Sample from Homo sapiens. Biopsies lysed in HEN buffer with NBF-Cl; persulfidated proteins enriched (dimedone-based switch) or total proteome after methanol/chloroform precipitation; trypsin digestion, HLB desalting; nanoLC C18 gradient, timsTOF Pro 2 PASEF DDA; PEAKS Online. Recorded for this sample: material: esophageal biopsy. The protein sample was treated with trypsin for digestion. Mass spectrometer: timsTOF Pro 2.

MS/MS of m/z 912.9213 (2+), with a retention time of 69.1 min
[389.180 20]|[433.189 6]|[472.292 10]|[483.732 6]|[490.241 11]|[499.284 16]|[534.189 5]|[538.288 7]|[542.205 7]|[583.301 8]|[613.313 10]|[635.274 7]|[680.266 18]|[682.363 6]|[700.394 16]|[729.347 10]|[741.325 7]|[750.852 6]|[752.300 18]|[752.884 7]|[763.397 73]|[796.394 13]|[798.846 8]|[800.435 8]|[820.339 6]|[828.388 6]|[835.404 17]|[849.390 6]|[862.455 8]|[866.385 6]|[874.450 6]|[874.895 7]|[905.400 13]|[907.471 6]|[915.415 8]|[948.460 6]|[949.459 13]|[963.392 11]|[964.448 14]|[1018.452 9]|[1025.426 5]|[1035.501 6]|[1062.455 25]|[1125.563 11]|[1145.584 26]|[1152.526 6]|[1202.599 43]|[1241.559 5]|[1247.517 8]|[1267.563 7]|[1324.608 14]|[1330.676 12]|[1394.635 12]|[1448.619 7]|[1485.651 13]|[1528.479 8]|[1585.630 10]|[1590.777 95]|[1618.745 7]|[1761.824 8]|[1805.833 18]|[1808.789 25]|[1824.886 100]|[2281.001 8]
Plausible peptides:
1) M(diox)APYQGPDAVPGALDYK (0.40)
2) anything else (0.60)
Observed mass: 1823.828 Da
Fragment matches: 389.180 int. PYQ | 538.288 y4 | 680.266 b6 | 763.397 y7 | 862.455 y8 | 963.392 b9 | 1062.455 b10 | 1145.584 y11 | 1202.599 y12 | 1330.676 y13 | 1590.777 y15